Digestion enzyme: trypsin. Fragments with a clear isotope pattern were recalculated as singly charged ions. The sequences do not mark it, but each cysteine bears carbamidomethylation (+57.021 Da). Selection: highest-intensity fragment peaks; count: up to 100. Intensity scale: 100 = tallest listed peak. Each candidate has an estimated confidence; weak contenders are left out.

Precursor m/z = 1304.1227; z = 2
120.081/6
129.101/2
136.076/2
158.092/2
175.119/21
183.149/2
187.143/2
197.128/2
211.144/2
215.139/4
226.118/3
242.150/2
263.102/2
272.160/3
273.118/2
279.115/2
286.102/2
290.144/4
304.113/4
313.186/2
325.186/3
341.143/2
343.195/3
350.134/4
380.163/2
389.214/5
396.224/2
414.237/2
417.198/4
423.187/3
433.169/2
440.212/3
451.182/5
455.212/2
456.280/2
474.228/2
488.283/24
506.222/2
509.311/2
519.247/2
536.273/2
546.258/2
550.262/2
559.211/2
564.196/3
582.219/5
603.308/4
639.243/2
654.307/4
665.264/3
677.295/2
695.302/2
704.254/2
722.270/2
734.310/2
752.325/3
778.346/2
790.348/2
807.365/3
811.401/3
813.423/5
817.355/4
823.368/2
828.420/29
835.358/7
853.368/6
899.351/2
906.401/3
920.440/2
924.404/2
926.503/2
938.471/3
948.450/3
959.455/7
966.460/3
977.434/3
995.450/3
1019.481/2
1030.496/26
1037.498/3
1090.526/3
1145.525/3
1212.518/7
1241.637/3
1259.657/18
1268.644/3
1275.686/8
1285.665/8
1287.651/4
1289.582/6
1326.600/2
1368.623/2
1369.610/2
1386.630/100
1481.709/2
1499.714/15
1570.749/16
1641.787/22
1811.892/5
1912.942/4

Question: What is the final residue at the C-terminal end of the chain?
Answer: Arginine (R)

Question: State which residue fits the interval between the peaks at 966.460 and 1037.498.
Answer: Peak-to-peak difference 71.038; matches alanine (A), residue mass 71.037.

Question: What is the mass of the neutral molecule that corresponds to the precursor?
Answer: Using (m/z − 1.00728) × 2, the mass is 2606.231 Da.

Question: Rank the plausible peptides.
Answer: ITSDFMTGIAALPGSDAMPQDVVDR (99%)

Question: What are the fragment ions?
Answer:
175.119 → y1
290.144 → y2
389.214 → y3
488.283 → y4
603.308 → y5
828.420 → y7
959.455 → y8
1030.496 → y9
1145.525 → y10
1289.582 → y12
1386.630 → y13
1499.714 → y14
1570.749 → y15
1641.787 → y16
1811.892 → y18
1912.942 → y19
215.139 → b2
417.198 → b4
695.302 → b6
853.368 → b8
966.460 → b9
1037.498 → b10
158.092 → y1-NH3
273.118 → y2-NH3
1368.623 → y13-H2O
1369.610 → y13-NH3
1481.709 → y14-H2O
197.128 → b2-H2O
546.258 → b5-H2O
677.295 → b6-H2O
778.346 → b7-H2O
835.358 → b8-H2O
948.450 → b9-H2O
1019.481 → b10-H2O
1090.526 → b11-H2O
187.143 → a2
183.149 → internal LP-CO
211.144 → internal LP
226.118 → internal PQ
242.150 → internal GIA
263.102 → internal DF
272.160 → internal TGI
279.115 → internal FM
286.102 → internal TSD-H2O
304.113 → internal TSD
313.186 → internal GIAA
341.143 → internal PQD
343.195 → internal TGIA
350.134 → internal SDF
380.163 → internal FMT
440.212 → internal PQDV
451.182 → internal TSDF
654.307 → internal PQDVVD
120.081 → F immonium